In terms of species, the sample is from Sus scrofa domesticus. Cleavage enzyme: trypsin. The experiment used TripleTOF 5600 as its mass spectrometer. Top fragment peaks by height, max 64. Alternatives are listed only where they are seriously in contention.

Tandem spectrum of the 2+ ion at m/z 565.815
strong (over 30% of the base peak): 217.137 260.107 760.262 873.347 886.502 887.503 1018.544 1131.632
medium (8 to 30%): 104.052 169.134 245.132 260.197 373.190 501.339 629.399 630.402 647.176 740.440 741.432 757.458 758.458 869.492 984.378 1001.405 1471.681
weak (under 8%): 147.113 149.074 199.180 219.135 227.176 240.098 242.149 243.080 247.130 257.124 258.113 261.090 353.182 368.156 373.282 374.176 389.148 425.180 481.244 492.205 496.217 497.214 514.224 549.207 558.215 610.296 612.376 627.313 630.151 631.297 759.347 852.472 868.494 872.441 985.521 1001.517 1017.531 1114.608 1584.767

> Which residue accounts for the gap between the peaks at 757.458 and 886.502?
It works out to 129.044, which fits glutamate (E) (residue mass 129.043).

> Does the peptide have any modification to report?
The answer is no.

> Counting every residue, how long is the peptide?
Its length is 10 residues.

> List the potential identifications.
1. LMEQQGALLK (prob. 0.99)

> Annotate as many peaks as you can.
{"104.052": "immonium M", "147.113": "y1", "217.137": "a2", "242.149": "internal GAL", "245.132": "b2", "257.124": "internal QGA", "260.197": "y2", "373.282": "y3", "374.176": "b3", "389.148": "internal MEQ", "501.339": "y5", "612.376": "y6-NH3", "629.399": "y6", "757.458": "y7", "868.494": "y8-H2O", "886.502": "y8"}

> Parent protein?
Outer dense fiber protein 2 (ODF2, A0A5G2QQD3), residues 281 to 290 (other genes whose proteins hold it: 7).

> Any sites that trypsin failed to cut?
There are none.

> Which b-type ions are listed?
b2 and b3.